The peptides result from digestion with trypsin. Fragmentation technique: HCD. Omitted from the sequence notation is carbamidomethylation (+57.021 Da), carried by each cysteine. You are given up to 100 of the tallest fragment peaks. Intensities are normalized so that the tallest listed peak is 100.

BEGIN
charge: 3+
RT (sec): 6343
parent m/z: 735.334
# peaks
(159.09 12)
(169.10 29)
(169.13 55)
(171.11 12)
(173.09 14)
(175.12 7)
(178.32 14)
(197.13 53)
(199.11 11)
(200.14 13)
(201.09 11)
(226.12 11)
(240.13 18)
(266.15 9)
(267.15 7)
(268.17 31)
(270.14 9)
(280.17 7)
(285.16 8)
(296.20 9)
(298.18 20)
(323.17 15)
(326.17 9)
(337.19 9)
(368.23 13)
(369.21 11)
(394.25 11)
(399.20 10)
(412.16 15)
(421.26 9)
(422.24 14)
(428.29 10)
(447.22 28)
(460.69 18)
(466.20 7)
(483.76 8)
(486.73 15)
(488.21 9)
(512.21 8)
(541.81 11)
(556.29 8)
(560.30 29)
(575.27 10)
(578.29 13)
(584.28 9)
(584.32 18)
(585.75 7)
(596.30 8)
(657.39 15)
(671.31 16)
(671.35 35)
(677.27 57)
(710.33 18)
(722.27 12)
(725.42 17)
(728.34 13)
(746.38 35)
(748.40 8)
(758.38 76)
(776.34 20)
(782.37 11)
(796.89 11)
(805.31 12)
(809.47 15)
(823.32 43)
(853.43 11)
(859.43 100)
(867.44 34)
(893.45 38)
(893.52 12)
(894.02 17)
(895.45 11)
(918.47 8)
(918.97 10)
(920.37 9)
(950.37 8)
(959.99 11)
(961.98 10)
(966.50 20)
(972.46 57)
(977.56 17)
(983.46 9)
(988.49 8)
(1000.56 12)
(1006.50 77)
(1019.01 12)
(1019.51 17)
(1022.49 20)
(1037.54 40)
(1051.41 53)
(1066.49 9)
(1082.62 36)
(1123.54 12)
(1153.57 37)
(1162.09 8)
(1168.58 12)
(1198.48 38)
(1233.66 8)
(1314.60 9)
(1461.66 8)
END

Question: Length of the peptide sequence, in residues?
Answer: Its length is 19 residues.

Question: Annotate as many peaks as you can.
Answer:
175.12,y1 +R
421.26,y3 +VF
584.32,y4 +Y
671.35,y5 +S
758.38,y6 +S
859.43,y7 +T
1006.50,y8 +F
1153.57,y9 +F
199.11,b2 +TP
823.32,b8
412.16,b8²⁺
920.37,b9 +P
460.69,b9²⁺
1051.41,b10 +M
1198.48,b11 +F
988.49,y8-H2O
805.31,b8-H2O
171.11,a2

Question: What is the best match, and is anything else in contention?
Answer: TPEGEHGDPMFFTSSYVFR [99%]

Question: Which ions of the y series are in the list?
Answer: y1, y3, y4, y5, y6, y7, y8 and y9.

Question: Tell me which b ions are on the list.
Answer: b2, b8, b9, b10 and b11.

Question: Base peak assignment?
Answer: The peak at m/z 859.43 is the ion y7, which here means the last 7 residues (TSSYVFR), charge 1+.